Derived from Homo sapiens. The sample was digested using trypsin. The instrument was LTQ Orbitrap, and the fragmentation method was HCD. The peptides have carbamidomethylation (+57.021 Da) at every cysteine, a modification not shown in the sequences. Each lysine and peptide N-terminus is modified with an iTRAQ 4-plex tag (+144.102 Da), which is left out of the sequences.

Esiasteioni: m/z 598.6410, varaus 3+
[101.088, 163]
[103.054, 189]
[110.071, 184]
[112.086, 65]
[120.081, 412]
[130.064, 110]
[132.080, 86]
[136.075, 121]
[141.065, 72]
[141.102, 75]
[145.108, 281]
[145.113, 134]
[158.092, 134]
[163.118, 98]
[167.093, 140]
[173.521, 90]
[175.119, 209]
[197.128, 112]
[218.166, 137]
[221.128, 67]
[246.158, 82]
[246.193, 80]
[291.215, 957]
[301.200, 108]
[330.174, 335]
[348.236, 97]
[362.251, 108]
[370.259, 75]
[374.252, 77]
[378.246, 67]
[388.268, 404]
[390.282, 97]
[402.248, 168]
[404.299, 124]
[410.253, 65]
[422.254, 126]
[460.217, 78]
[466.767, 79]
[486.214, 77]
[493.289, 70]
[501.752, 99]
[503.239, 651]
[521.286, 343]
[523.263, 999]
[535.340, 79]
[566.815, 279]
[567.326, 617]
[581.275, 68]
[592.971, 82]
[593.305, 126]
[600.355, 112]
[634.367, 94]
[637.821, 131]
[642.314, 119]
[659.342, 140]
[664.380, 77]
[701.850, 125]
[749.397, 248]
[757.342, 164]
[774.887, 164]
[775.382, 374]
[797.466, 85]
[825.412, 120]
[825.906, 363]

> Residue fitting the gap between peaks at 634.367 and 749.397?
Peak-to-peak difference 115.030; matches aspartate (D), residue mass 115.027.

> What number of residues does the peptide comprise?
The peptide has 14 residues.

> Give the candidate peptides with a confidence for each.
- TFQLDTAVDRPCAR: 99%

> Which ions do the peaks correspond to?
{"175.119": "y1+", "503.239": "y4+", "659.342": "y5+", "330.174": "y5++", "523.263": "y9++", "246.158": "b1+", "521.286": "b3+", "634.367": "b4+", "749.397": "b5+", "774.887": "b12++", "158.092": "y1-NH3+", "486.214": "y4-NH3+", "642.314": "y5-NH3+", "757.342": "y6-NH3+", "637.821": "b10-NH3++", "218.166": "a1+", "493.289": "a3+", "592.971": "parent-NH3+++", "112.086": "imm. R-NH3", "120.081": "imm. F", "145.108": "tag ion", "593.305": "parent-NH3+++ 13C"}

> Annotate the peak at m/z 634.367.
At m/z 634.367: b4+, corresponding to the first 4 residues (TFQL), charge 1+.